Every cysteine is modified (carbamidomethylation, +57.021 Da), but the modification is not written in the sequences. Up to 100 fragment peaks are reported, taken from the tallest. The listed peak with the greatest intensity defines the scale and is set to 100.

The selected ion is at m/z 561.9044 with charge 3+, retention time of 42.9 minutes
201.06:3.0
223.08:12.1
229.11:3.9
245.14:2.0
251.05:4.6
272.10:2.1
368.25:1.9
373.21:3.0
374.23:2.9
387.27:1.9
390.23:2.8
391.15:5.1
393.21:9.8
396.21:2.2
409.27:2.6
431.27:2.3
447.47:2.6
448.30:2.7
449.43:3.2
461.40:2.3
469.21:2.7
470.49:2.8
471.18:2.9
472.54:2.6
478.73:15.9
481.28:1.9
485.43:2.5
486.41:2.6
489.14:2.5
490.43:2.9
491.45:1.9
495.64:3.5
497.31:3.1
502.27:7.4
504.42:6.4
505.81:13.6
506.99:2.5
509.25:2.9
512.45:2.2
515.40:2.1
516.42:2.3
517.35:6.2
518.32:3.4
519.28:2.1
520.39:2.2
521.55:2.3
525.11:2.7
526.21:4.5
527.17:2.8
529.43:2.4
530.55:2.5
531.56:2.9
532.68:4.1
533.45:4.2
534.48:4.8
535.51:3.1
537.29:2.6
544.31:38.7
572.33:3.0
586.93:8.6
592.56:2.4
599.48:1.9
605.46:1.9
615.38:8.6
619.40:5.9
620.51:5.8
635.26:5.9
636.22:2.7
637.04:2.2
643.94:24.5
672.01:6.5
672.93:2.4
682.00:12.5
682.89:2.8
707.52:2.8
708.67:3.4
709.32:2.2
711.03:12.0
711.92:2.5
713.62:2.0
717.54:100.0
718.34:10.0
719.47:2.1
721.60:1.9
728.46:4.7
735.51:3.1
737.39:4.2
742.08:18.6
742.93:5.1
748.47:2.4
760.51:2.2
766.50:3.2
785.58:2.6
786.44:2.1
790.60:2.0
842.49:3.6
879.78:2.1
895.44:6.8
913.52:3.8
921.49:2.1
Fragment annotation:
m/z 223.08: a2
m/z 251.05: b2
m/z 272.10: y2
m/z 409.27: y3
m/z 478.73: y10(3+)
m/z 572.33: y4
m/z 586.93: y8(2+)
m/z 643.94: y9(2+)
m/z 717.54: y10(2+)
Peptide: SYFNCNYYYHPR
ID confidence: 99%
Alternative assignments: none
Modified residues: only the fixed ones; Formula: C78H98N20O21S; Precursor mass error: -1.3 ppm; Share of listed intensity explained: 31%; Protein match: Protein arginine N-methyltransferase 2 (RMT2, Q03305)

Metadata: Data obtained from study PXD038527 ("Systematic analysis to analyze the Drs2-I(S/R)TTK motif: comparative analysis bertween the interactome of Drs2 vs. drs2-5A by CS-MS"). Sample source (organism): Saccharomyces cerevisiae. The sample: material: cells; treatment: DSSO crosslinking 2.5 mM; extract: GFP-Trap pull-down. Digestion was done with trypsin. Fragmentation: CID; instrument: LTQ Orbitrap Velos. Low-resolution MS/MS; allow 0.5 m/z on fragment masses.